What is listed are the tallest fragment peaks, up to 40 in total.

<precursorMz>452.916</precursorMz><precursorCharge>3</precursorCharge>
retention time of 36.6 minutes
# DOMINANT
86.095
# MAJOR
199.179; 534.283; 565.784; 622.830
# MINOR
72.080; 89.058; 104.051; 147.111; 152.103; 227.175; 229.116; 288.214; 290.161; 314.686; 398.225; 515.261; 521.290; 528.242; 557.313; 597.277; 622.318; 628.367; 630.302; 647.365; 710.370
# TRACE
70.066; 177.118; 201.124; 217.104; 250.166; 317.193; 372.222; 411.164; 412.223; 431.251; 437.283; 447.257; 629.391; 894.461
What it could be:
1) LLTHNMLSSNVK (prob. 0.99)
Modified residues: none | Calculated monoisotopic mass: 1355.7231 Da | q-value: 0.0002
Ions assigned: 72.080 V immonium, 86.095 L/I immonium, 104.051 M immonium, 147.111 y1, 199.179 a2, 227.175 b2, 290.161 b5^2, 412.223 b7^2, 447.257 y4, 515.261 y9^2, 534.283 y5, 565.784 y10^2, 622.318 y11^2, 647.365 y6, 710.370 b6

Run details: The origin of the sample is Morus alba. Sample conditions: material: suspension culture cells; extract: total protein, phenol extraction, tryptic digest. The digest was prepared with trypsin. Instrument and fragmentation method: 6550 iFunnel Q-TOF LC/MS, CID.